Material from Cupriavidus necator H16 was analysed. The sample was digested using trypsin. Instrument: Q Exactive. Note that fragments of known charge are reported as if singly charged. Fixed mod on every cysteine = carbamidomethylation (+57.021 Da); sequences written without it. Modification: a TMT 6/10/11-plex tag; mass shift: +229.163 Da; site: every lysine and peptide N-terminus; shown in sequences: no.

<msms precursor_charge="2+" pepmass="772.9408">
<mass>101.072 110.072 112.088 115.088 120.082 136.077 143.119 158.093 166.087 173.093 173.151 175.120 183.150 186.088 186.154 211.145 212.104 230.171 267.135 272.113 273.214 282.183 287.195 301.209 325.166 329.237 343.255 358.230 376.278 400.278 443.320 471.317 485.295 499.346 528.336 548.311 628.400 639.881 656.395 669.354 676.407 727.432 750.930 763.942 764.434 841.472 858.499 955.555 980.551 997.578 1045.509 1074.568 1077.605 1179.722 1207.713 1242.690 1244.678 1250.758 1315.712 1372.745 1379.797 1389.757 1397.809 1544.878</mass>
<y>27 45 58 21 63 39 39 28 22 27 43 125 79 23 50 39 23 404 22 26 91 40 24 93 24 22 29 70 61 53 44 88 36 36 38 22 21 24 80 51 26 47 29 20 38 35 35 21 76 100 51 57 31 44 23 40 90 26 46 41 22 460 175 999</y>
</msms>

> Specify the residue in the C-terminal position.
Residue: phenylalanine (F).

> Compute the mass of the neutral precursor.
Subtract 1.00728 from the m/z and multiply the result by 2: 1543.867 Da.

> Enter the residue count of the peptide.
The peptide has 13 residues.

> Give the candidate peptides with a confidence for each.
AGLGQANRPIATF
Posterior probability: 0.99

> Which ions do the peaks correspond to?
y1 = 166.087, y2 = 267.135, y5 = 548.311, y10 = 1074.568, y12 = 1244.678, b1 = 301.209, b2 = 358.230, b3 = 471.317, b4 = 528.336, b5 = 656.395, b6 = 727.432, b7 = 841.472, b8 = 997.578, b10 = 1207.713, b11^2 = 639.881, b12 = 1379.797, b8-NH3 = 980.551, b9-NH3 = 1077.605, a1 = 273.214, a3 = 443.320, a5 = 628.400, a10 = 1179.722, p-H2O^2 = 763.942, p-NH3^2 = 764.434, p = 1544.878, int. PIA = 282.183, imm(Q) = 101.072, imm(R-NH3) = 112.088, imm(F) = 120.082, tag ion = 230.171

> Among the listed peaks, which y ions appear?
y1, y2, y5, y10 and y12.

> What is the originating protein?
ATP-dependent Clp protease ATP-binding subunit (clpC2, Q0K1F3), residues 616 to 628.